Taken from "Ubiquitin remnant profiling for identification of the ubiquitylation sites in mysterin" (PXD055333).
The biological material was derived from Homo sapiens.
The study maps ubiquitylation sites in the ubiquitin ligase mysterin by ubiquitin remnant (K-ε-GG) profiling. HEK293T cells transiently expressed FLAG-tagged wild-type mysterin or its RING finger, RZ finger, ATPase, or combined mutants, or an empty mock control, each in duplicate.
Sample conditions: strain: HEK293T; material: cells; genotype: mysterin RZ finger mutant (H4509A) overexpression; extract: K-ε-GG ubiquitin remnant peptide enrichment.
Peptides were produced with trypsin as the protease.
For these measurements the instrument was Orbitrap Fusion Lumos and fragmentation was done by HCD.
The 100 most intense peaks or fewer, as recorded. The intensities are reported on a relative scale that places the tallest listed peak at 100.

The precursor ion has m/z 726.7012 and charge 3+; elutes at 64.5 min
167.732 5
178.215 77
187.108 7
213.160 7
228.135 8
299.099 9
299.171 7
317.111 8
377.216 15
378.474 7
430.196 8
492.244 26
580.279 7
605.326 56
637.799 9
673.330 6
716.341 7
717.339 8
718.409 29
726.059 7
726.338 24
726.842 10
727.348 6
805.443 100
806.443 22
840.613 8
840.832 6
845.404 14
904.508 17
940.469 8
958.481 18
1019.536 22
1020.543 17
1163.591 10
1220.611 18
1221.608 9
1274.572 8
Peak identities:
377.216: y(3)
492.244: y(4)
605.326: y(5)
718.409: y(6)
805.443: y(7)
904.508: y(8)
1019.536: y(9)
1163.591: y(11)
1220.611: y(12)
845.404: b(7)
958.481: b(8)
580.279: b(11)^2
1274.572: b(12)
637.799: b(12)^2
940.469: b(8)-18
187.108: internal VS
228.135: internal LGG
317.111: internal GGSD
806.443: y(7)+i
1020.543: y(9)+i
1221.608: y(12)+i
Interpretation: VGK[GG]ETSELGGSDVSILDTTR
Confidence: confident
Source protein: E3 ubiquitin-protein ligase RNF213 (RNF213, Q63HN8); Order taken from the database: V1-E7, G10-S11, T18-R20